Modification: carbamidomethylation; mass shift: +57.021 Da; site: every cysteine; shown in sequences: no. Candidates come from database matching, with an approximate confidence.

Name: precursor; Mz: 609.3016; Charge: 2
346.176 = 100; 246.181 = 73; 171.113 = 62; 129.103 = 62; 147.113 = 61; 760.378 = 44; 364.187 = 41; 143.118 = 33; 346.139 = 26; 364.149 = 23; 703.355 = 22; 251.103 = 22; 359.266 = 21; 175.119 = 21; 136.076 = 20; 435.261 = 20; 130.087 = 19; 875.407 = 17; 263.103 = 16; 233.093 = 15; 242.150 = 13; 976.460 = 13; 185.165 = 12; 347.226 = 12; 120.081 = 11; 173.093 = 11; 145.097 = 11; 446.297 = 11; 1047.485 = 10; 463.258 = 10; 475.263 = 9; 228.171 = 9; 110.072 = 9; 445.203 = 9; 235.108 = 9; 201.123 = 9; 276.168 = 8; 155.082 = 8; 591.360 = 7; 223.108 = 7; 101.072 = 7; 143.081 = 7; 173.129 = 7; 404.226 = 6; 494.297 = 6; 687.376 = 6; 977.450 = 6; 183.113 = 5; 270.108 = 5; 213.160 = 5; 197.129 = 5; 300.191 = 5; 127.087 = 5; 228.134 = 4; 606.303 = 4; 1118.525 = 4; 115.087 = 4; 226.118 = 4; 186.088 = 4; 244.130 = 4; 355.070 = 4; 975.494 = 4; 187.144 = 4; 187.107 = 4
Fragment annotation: 175.12 = y1 | 276.17 = y2 | 404.23 = y3 | 475.26 = y4 | 606.30 = y5 | 703.36 = y6 | 760.38 = y7 | 875.41 = y8 | 976.46 = y9 | 1047.49 = y10 | 1118.53 = y11 | 171.11 = b2 | 242.15 = b3 | 143.12 = a2 | 226.12 = int. AAT-H2O | 244.13 = int. AAT | 270.11 = int. DGP | 101.07 = imm(Q) | 977.45 = y9 isotope
Call: VAATDGPMAQTR
ID confidence: very high
Modified residues: none
Elemental formula: C49H84N16O18S
Theoretical neutral mass: 1216.5870 Da
Mass error: +1.3 ppm
Matched intensity: 28%
Bonds covered: 11 of 11
Peptide ends: one end was not made by the enzyme

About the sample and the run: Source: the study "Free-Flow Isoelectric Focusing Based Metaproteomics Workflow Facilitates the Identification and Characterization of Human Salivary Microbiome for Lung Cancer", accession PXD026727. Saliva pellets cleaned by differential centrifugation and 5 µm filtration, FFIEF fractionated into 8 pooled fractions, SDS/urea lysis, FASP trypsin digestion; EASY-nLC 1000 with Q Exactive Plus, 120 min gradient, positive mode, top-20 DDA. Digestion protease: trypsin. Acquired on Q Exactive Plus with HCD.